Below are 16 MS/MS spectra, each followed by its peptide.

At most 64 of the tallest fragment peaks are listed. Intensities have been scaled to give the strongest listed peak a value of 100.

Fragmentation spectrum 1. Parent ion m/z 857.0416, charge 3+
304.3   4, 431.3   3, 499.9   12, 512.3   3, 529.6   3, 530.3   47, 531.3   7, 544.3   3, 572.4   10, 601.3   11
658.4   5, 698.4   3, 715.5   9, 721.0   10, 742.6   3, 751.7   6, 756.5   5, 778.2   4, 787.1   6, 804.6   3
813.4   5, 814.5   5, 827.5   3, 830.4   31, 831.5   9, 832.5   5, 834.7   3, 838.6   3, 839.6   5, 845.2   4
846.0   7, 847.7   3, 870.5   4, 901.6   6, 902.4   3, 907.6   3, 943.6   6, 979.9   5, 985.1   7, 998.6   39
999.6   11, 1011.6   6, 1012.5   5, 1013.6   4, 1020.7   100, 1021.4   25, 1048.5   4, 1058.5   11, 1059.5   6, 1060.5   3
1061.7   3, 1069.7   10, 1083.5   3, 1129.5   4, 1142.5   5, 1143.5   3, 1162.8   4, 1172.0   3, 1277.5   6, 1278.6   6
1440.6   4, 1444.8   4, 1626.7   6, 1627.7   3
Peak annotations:
m/z 304.3: y2
m/z 431.3: b4
m/z 512.3: y4-H2O
m/z 530.3: y4
m/z 531.3: y4+i
m/z 544.3: b5
m/z 601.3: y5
m/z 658.4: b6
m/z 715.5: b7 or y6
m/z 721.0: b13²⁺
m/z 756.5: b14²⁺
m/z 813.4: y7-NH3
m/z 830.4: y7
m/z 831.5: y7+i
m/z 870.5: b16²⁺
m/z 901.6: b9
m/z 902.4: b9+i
m/z 943.6: y8
m/z 985.1: b18²⁺
m/z 1020.7: b19²⁺
m/z 1048.5: b10
m/z 1058.5: y9
m/z 1059.5: y9+i
m/z 1129.5: y10
m/z 1277.5: b12
m/z 1440.6: b13
m/z 1626.7: b15
m/z 1627.7: b15+i
Suggested sequence: VMAEINGGEFNDYADIDNAPEER, 99%
Elemental formula: C108H161N29O42S; Calculated monoisotopic mass: 2568.1075 Da; Precursor error: -1.7 ppm; Intensity explained: 58%; Cleavages seen: 13 of 22

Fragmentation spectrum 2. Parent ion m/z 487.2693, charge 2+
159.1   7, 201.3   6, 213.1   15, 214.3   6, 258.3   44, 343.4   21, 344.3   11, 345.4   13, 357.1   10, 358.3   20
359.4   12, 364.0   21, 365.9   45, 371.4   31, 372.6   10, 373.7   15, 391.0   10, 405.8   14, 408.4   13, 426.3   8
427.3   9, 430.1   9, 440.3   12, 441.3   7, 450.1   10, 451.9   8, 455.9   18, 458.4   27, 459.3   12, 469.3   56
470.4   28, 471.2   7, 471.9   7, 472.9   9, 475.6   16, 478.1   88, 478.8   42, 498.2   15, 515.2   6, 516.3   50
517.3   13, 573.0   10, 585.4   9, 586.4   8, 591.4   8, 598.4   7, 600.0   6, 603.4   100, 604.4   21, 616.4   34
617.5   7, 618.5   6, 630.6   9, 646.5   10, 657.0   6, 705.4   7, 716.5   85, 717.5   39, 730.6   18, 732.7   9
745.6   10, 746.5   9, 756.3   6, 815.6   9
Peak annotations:
m/z 159.1: b2
m/z 258.3: b3
m/z 343.4: a4
m/z 358.3: y3
m/z 371.4: b4
m/z 408.4: y8²⁺
m/z 440.3: b5-H2O
m/z 458.4: b5
m/z 459.3: y4
m/z 478.1: parent-H2O²⁺
m/z 515.2: b6
m/z 516.3: y5
m/z 517.3: y5+i
m/z 585.4: y6-H2O
m/z 598.4: b7-H2O
m/z 603.4: y6
m/z 604.4: y6+i
m/z 616.4: b7
m/z 617.5: b7+i
m/z 716.5: y7
m/z 717.5: y7+i
m/z 815.6: y8
Suggested sequence: TGVISGTPNK, 99%
Elemental formula: C41H72N12O15; Calculated monoisotopic mass: 972.5240 Da; Precursor error: +0.0 ppm; Intensity explained: 54%; Cleavages seen: 6 of 9

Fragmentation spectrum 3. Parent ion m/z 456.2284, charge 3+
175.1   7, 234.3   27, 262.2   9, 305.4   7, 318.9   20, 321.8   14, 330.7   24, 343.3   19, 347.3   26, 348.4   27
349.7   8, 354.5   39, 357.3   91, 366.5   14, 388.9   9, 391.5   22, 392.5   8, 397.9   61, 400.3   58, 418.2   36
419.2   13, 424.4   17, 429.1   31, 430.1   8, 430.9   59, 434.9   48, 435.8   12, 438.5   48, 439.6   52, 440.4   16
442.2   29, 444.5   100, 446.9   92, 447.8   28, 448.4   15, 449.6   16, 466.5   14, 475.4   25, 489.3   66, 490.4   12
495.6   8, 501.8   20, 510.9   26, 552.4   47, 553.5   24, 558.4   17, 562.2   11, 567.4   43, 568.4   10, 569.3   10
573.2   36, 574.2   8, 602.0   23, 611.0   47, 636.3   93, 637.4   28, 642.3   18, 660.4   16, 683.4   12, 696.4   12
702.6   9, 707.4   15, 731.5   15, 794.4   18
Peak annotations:
m/z 234.3: y2
m/z 318.9: y6²⁺
m/z 330.7: b6²⁺
m/z 347.3: y3
m/z 354.5: y7²⁺
m/z 366.5: b7²⁺
m/z 397.9: y8²⁺
m/z 418.2: y4
m/z 419.2: y4+i
m/z 439.6: b8²⁺
m/z 442.2: b4
m/z 475.4: b9²⁺
m/z 489.3: y5
m/z 490.4: y5+i
m/z 510.9: b10²⁺
m/z 562.2: y11²⁺
m/z 567.4: b11²⁺
m/z 573.2: b5
m/z 574.2: b5+i
m/z 611.0: b12²⁺
m/z 636.3: y6
m/z 637.4: y6+i
m/z 660.4: b6
m/z 707.4: y7
m/z 731.5: b7
m/z 794.4: y8
Suggested sequence: KDPTMSAM(ox)AALSK, 99%
Elemental formula: C56H99N15O20S2; Calculated monoisotopic mass: 1365.6632 Da; Precursor error: +0.1 ppm; Intensity explained: 45%; Cleavages seen: 10 of 12

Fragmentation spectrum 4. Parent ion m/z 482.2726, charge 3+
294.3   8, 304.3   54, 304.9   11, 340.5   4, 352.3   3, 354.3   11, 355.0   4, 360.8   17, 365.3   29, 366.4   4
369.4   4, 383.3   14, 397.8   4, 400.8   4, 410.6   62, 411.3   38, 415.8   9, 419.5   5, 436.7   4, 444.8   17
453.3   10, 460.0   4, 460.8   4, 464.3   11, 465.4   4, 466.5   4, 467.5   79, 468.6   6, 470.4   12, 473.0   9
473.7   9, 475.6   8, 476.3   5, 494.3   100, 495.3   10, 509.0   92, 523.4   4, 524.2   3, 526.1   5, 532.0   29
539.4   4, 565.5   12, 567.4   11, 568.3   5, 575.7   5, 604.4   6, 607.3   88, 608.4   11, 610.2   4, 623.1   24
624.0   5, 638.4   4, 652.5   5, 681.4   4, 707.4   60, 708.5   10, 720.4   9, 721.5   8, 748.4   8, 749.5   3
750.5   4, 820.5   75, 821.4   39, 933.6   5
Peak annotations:
m/z 294.3: y2
m/z 304.3: y5²⁺
m/z 354.3: b7-H2O²⁺
m/z 360.8: y6²⁺
m/z 365.3: y3
m/z 366.4: y3+i
m/z 415.8: y11³⁺
m/z 444.8: y8²⁺
m/z 467.5: b9-H2O²⁺
m/z 494.3: y4
m/z 495.3: y4+i
m/z 509.0: y9²⁺
m/z 532.0: b10-H2O²⁺
m/z 539.4: b5-H2O
m/z 565.5: y10²⁺
m/z 567.4: b11-H2O²⁺
m/z 607.3: y5
m/z 608.4: y5+i
m/z 623.1: y11²⁺
m/z 720.4: y6
m/z 933.6: b9-H2O
Suggested sequence: EADLKPALIEAFK, 99%
Elemental formula: C67H109N15O20; Calculated monoisotopic mass: 1443.7973 Da; Precursor error: -0.9 ppm; Intensity explained: 55%; Cleavages seen: 9 of 12

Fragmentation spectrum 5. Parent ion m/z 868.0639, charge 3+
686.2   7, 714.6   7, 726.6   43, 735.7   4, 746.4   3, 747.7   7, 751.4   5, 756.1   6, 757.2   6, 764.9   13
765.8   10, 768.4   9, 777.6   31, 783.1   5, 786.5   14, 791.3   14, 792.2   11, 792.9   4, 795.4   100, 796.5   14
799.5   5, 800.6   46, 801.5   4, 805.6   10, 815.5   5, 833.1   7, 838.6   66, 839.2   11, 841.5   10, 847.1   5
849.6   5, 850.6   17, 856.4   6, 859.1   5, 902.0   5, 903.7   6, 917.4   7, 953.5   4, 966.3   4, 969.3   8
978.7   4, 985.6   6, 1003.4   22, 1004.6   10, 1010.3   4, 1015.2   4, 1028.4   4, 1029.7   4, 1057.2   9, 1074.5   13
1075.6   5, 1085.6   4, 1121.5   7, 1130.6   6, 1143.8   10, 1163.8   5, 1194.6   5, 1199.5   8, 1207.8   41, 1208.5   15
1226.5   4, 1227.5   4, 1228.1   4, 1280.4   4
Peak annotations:
m/z 751.4: b8-H2O
m/z 764.9: b15²⁺
m/z 791.3: b16-H2O²⁺
m/z 800.6: b16²⁺
m/z 856.4: b9
m/z 1003.4: y10
m/z 1004.6: y10+i
m/z 1074.5: y11
m/z 1075.6: y11+i
m/z 1143.8: b23²⁺
m/z 1194.6: y24²⁺
m/z 1207.8: b24²⁺
Suggested sequence: TIEPAADASDDKANEAPSGNTTEQVA, 90%
Elemental formula: C105H168N30O47; Calculated monoisotopic mass: 2601.1678 Da; Precursor error: +0.8 ppm; Intensity explained: 25%; Cleavages seen: 6 of 25

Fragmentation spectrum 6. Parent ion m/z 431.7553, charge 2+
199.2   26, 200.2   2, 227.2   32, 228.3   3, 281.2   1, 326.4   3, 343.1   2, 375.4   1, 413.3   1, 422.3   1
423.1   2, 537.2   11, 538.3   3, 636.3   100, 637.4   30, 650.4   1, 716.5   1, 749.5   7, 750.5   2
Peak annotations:
m/z 199.2: a2
m/z 227.2: b2
m/z 326.4: b3
m/z 422.3: y3
m/z 537.2: y4
m/z 538.3: y4+i
m/z 636.3: y5
m/z 637.4: y5+i
m/z 716.5: b6
m/z 749.5: y6
m/z 750.5: y6+i
Suggested sequence: ILVDQFK, 99%
Elemental formula: C41H67N9O11; Calculated monoisotopic mass: 861.4960 Da; Precursor error: +0.0 ppm; Intensity explained: 94%; Cleavages seen: 5 of 6

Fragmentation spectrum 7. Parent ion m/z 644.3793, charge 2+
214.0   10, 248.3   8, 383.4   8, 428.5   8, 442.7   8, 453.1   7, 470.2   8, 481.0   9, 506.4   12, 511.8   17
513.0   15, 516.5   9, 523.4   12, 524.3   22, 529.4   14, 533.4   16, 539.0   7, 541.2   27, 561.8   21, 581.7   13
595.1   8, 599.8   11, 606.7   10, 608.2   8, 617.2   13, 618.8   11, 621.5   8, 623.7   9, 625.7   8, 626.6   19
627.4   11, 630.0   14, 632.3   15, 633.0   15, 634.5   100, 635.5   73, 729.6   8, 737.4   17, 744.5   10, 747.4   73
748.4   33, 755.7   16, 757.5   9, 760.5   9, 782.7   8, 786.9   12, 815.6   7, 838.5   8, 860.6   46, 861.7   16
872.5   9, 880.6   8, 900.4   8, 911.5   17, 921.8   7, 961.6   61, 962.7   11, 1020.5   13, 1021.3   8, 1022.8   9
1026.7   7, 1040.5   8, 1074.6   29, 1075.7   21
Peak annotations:
m/z 214.0: b2
m/z 248.3: y2
m/z 523.4: b5-H2O
m/z 524.3: b5-NH3
m/z 533.4: y5
m/z 595.1: y11²⁺
m/z 634.5: y6
m/z 747.4: y7
m/z 748.4: y7+i
m/z 860.6: y8
m/z 861.7: y8+i
m/z 961.6: y9
m/z 962.7: y9+i
m/z 1040.5: b10
m/z 1074.6: y10
m/z 1075.7: y10+i
Suggested sequence: VNITLLTDVATK, 99%
Elemental formula: C57H102N14O19; Calculated monoisotopic mass: 1286.7446 Da; Precursor error: -0.4 ppm; Intensity explained: 44%; Cleavages seen: 8 of 11

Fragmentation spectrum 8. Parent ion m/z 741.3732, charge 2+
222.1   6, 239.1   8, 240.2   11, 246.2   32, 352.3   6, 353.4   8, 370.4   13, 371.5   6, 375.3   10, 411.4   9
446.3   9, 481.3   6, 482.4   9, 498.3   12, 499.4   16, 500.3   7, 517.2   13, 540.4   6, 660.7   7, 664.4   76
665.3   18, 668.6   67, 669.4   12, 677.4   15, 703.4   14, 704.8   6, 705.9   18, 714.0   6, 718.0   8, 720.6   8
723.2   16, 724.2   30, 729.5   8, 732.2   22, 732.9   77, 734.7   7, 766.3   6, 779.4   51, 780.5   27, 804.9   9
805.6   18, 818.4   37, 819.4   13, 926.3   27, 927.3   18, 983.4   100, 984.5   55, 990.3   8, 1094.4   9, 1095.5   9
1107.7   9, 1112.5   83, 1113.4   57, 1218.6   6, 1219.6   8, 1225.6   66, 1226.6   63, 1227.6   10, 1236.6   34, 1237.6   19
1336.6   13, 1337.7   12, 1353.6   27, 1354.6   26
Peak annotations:
m/z 239.1: b2-H2O
m/z 240.2: b2-NH3
m/z 246.2: y2
m/z 352.3: b3-H2O
m/z 353.4: b3-NH3
m/z 370.4: b3
m/z 375.3: y3
m/z 446.3: y4
m/z 481.3: b4-H2O
m/z 499.4: b4
m/z 517.2: y5
m/z 664.4: y6
m/z 665.3: y6+i
m/z 677.4: y12²⁺
m/z 703.4: b6
m/z 732.2: parent-H2O²⁺
m/z 779.4: y7
m/z 780.5: y7+i
m/z 818.4: b7
m/z 819.4: b7+i
m/z 926.3: y8
m/z 927.3: y8+i
m/z 983.4: y9
m/z 984.5: y9+i
m/z 1094.4: y10-H2O
m/z 1107.7: b10
m/z 1112.5: y10
m/z 1113.4: y10+i
m/z 1218.6: b11-H2O
m/z 1219.6: b11-NH3
m/z 1225.6: y11
m/z 1226.6: y11+i
m/z 1236.6: b11
m/z 1237.6: b11+i
m/z 1336.6: y12-NH3
m/z 1337.7: y12-NH3+i
m/z 1353.6: y12
m/z 1354.6: y12+i
Suggested sequence: KQIEGFDFAAEAR, 99%
Elemental formula: C66H100N18O21; Calculated monoisotopic mass: 1480.7310 Da; Precursor error: +0.5 ppm; Intensity explained: 73%; Cleavages seen: 11 of 12

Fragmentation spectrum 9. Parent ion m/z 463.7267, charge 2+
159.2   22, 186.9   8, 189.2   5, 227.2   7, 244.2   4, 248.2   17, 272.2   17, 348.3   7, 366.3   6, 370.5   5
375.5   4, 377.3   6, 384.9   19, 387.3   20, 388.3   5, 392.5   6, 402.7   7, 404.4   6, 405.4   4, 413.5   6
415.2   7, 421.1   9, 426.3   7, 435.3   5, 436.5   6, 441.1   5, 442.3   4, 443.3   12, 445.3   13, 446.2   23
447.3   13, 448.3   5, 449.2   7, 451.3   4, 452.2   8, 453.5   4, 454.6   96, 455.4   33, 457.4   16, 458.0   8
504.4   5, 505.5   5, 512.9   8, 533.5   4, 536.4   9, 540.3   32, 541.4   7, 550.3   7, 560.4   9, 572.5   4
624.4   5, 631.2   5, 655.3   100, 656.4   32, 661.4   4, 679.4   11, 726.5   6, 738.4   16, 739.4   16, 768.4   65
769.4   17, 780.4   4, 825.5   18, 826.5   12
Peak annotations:
m/z 159.2: b2
m/z 244.2: a3
m/z 248.2: y2
m/z 272.2: b3
m/z 377.3: y3
m/z 384.9: y6²⁺
m/z 387.3: b4
m/z 388.3: b4+i
m/z 454.6: parent-H2O²⁺
m/z 540.3: y4
m/z 541.4: y4+i
m/z 550.3: b5
m/z 655.3: y5
m/z 656.4: y5+i
m/z 661.4: b6-H2O
m/z 679.4: b6
m/z 768.4: y6
m/z 769.4: y6+i
m/z 780.4: b7
m/z 825.5: y7
m/z 826.5: y7+i
Suggested sequence: TGLDYETK, 99%
Elemental formula: C40H63N9O16; Calculated monoisotopic mass: 925.4393 Da; Precursor error: -0.5 ppm; Intensity explained: 59%; Cleavages seen: 7 of 7

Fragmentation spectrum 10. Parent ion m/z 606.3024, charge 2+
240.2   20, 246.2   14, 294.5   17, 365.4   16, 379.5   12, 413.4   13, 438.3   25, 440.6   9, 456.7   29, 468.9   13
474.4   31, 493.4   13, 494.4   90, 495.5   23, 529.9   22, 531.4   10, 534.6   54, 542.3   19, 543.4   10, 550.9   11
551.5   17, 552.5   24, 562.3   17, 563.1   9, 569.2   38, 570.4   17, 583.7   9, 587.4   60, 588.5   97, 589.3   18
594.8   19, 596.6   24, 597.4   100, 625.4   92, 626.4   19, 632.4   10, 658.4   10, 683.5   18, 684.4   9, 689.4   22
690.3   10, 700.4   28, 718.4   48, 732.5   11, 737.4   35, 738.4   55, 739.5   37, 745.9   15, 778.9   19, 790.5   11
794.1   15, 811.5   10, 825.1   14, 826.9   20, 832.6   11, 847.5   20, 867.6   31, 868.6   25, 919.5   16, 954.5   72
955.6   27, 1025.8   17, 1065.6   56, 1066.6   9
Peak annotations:
m/z 240.2: b3-H2O
m/z 365.4: y3
m/z 474.4: b5
m/z 494.4: y4
m/z 495.5: y4+i
m/z 534.6: y9²⁺
m/z 587.4: b6
m/z 597.4: parent-H2O²⁺
m/z 625.4: y5
m/z 626.4: y5+i
m/z 700.4: b7-H2O
m/z 718.4: b7
m/z 738.4: y6
m/z 847.5: b8
m/z 867.6: y7
m/z 954.5: y8
m/z 955.6: y8+i
m/z 1065.6: b10
m/z 1066.6: b10+i
Suggested sequence: GSLSEIMEAFK, 99%
Elemental formula: C53H86N12O18S; Calculated monoisotopic mass: 1210.5904 Da; Precursor error: -0.1 ppm; Intensity explained: 50%; Cleavages seen: 8 of 10

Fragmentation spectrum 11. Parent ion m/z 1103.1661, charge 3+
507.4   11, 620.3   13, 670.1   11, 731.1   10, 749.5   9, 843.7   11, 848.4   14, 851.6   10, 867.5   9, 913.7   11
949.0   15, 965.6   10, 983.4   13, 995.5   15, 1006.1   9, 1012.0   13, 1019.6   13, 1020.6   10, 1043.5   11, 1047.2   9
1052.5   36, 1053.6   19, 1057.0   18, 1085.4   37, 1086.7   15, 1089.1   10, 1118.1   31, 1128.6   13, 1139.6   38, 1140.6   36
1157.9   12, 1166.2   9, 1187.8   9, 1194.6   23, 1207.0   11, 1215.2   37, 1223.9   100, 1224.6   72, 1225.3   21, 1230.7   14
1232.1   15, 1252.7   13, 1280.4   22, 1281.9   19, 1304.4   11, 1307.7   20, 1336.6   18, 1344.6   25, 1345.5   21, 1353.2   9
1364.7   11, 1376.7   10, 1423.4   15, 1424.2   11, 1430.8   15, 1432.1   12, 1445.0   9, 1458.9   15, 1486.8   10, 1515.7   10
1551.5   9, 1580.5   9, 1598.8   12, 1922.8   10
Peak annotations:
m/z 507.4: b4
m/z 620.3: y6 or b5
m/z 749.5: b6
m/z 848.4: y8
m/z 995.5: y9
m/z 1019.6: b17-H2O²⁺
m/z 1052.5: y10
m/z 1053.6: y10+i
m/z 1085.4: b18²⁺
m/z 1128.6: b19²⁺
m/z 1139.6: y11
m/z 1166.2: y21-H2O²⁺
m/z 1223.9: y22²⁺
m/z 1230.7: b21²⁺
m/z 1252.7: y12
m/z 1280.4: y23²⁺
m/z 1344.6: b23²⁺ or y24²⁺
m/z 1458.9: y26²⁺
Suggested sequence: FDEDIEIPDNFNKDSFEISGFNNGVETSK, 90%
Elemental formula: C145H211N35O54; Calculated monoisotopic mass: 3306.4841 Da; Precursor error: -2.3 ppm; Intensity explained: 37%; Cleavages seen: 9 of 28

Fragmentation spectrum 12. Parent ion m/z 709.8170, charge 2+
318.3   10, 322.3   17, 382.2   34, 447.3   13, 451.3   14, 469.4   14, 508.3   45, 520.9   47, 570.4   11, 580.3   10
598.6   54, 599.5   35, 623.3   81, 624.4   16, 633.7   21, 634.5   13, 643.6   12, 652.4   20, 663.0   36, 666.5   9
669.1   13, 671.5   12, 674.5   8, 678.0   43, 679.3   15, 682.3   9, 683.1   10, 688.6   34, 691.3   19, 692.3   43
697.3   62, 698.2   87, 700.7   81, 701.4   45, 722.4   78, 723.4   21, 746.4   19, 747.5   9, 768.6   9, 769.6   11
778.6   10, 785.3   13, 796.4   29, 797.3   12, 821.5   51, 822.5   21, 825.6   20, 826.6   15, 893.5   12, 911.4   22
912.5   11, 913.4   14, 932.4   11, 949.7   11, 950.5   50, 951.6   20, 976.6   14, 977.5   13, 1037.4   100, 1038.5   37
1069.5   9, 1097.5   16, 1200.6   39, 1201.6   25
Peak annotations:
m/z 322.3: y2
m/z 382.2: b3
m/z 451.3: y3
m/z 508.3: y4
m/z 580.3: b5-H2O
m/z 623.3: y5
m/z 624.4: y5+i
m/z 679.3: b6-H2O
m/z 697.3: b6
m/z 700.7: parent-H2O²⁺
m/z 722.4: y6
m/z 723.4: y6+i
m/z 796.4: b7
m/z 797.3: b7+i
m/z 821.5: y7
m/z 822.5: y7+i
m/z 893.5: b8-H2O
m/z 911.4: b8
m/z 912.5: b8+i
m/z 932.4: y8-H2O
m/z 950.5: y8
m/z 951.6: y8+i
m/z 1037.4: y9
m/z 1038.5: y9+i
m/z 1069.5: a10
m/z 1097.5: b10
m/z 1200.6: y10
m/z 1201.6: y10+i
Suggested sequence: M(ox)AYSEVVDGEFR, 99%
Elemental formula: C61H91N15O22S; Calculated monoisotopic mass: 1417.6184 Da; Precursor error: +0.8 ppm; Intensity explained: 55%; Cleavages seen: 9 of 11

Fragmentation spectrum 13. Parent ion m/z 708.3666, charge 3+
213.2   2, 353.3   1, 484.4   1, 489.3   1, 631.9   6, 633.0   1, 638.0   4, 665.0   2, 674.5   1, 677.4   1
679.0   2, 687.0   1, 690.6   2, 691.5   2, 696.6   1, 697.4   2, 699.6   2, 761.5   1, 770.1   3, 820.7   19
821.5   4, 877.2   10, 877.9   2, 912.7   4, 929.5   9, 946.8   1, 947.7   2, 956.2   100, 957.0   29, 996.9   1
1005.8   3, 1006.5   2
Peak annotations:
m/z 638.0: y17³⁺
m/z 770.1: y13²⁺
m/z 820.7: y14²⁺
m/z 877.2: y15²⁺
m/z 912.7: y16²⁺
m/z 956.2: y17²⁺
m/z 1005.8: y18²⁺
Suggested sequence: IVSAITQQDASDLYDKVEK, 90%
Elemental formula: C92H151N23O34; Calculated monoisotopic mass: 2122.0794 Da; Precursor error: -0.7 ppm; Intensity explained: 64%; Cleavages seen: 6 of 18

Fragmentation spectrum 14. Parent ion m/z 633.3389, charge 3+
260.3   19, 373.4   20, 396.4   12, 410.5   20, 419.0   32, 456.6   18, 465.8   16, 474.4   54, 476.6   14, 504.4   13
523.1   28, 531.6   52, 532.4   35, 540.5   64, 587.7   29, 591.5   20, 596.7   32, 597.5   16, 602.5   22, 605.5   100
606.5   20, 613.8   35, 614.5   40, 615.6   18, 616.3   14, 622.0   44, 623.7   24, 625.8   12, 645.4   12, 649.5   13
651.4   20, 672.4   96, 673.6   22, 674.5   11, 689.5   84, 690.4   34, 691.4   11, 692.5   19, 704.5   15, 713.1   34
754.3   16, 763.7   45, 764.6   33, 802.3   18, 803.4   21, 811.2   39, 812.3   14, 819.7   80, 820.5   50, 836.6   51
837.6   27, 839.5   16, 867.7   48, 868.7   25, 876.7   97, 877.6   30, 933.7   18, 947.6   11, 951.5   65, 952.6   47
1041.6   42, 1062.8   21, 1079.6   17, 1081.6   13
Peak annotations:
m/z 260.3: y2
m/z 373.4: y3
m/z 410.5: b7²⁺
m/z 419.0: y7²⁺
m/z 474.4: y4
m/z 476.6: y8²⁺
m/z 540.5: y9²⁺
m/z 602.5: y5
m/z 605.5: b10²⁺
m/z 613.8: y10²⁺
m/z 672.4: b6
m/z 673.6: b6+i
m/z 689.5: y6
m/z 690.4: y6+i
m/z 713.1: b12²⁺
m/z 763.7: b13²⁺
m/z 836.6: y7
m/z 837.6: y7+i
m/z 867.7: b15-H2O²⁺
m/z 876.7: b15²⁺
m/z 947.6: b8
m/z 951.5: y8
m/z 952.6: y8+i
m/z 1079.6: y9
Suggested sequence: KNQSTLFQDFSQTILK, 99%
Elemental formula: C85H136N22O27; Calculated monoisotopic mass: 1896.9945 Da; Precursor error: +0.2 ppm; Intensity explained: 52%; Cleavages seen: 10 of 15

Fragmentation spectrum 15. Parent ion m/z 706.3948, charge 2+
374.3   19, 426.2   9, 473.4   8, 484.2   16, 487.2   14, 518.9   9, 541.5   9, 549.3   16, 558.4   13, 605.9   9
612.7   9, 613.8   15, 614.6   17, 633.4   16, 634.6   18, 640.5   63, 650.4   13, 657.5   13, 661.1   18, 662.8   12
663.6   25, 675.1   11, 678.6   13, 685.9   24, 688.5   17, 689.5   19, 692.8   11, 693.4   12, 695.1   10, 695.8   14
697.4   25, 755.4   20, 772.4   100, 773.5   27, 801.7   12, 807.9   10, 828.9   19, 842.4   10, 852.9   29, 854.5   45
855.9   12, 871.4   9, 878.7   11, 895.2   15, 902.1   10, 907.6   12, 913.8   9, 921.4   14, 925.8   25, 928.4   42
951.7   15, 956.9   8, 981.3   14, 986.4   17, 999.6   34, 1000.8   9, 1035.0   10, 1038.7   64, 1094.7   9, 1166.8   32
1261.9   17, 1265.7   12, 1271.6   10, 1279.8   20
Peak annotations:
m/z 374.3: y3
m/z 484.2: b5
m/z 487.2: y4
m/z 541.5: b6
m/z 558.4: y5
m/z 640.5: b7
m/z 657.5: y6
m/z 697.4: parent-H2O²⁺
m/z 755.4: b8
m/z 772.4: y7
m/z 773.5: y7+i
m/z 854.5: b9
m/z 871.4: y8
m/z 907.6: b10-H2O
m/z 999.6: y10
m/z 1038.7: b11
m/z 1166.8: b12
m/z 1261.9: b13-H2O
m/z 1279.8: b13
Suggested sequence: LDLAAGVDVAIQLN, 99%
Elemental formula: C62H106N16O21; Calculated monoisotopic mass: 1410.7718 Da; Precursor error: +2.3 ppm; Intensity explained: 46%; Cleavages seen: 10 of 13

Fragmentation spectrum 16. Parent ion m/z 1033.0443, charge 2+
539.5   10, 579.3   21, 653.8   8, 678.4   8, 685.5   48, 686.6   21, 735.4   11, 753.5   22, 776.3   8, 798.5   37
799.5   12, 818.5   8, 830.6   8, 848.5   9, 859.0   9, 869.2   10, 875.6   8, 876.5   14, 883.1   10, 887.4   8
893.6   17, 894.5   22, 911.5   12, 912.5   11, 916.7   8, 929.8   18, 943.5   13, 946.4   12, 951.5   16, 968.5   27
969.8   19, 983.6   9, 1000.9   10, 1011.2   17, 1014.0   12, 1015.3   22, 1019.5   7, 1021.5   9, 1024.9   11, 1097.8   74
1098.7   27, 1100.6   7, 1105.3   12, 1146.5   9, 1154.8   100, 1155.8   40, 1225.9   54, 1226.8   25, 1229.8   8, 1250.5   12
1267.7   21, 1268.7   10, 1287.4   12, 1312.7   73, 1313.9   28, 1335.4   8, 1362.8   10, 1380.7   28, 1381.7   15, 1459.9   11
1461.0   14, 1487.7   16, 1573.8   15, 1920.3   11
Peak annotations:
m/z 685.5: y6
m/z 686.6: y6+i
m/z 735.4: b6-H2O
m/z 753.5: b6
m/z 798.5: y7
m/z 799.5: y7+i
m/z 869.2: y16²⁺
m/z 893.6: b8-H2O
m/z 894.5: b8-NH3
m/z 911.5: b8
m/z 929.8: y8
m/z 951.5: b9-NH3
m/z 968.5: b9
m/z 983.6: y9-NH3
m/z 1000.9: y9
m/z 1024.9: parent-NH3²⁺
m/z 1097.8: y10
m/z 1098.7: y10+i
m/z 1154.8: y11
m/z 1155.8: y11+i
m/z 1225.9: y12
m/z 1226.8: y12+i
m/z 1250.5: b12-NH3
m/z 1267.7: b12
m/z 1268.7: b12+i
m/z 1312.7: y13
m/z 1313.9: y13+i
m/z 1362.8: b13-H2O
m/z 1380.7: b13
m/z 1381.7: b13+i
m/z 1459.9: y14
m/z 1573.8: y15
Suggested sequence: SQIYNFSAGPAMLPTQVLK, 99%
Elemental formula: C94H149N23O27S; Calculated monoisotopic mass: 2064.0714 Da; Precursor error: +1.3 ppm; Intensity explained: 70%; Cleavages seen: 11 of 18

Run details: Species listed for the study: Bathymodiolus thermophilus and Bathymodiolus azoricus. The sample: material: gill tissue. Peptides were generated by digestion with trypsin. Fragment tolerance: 0.5 m/z.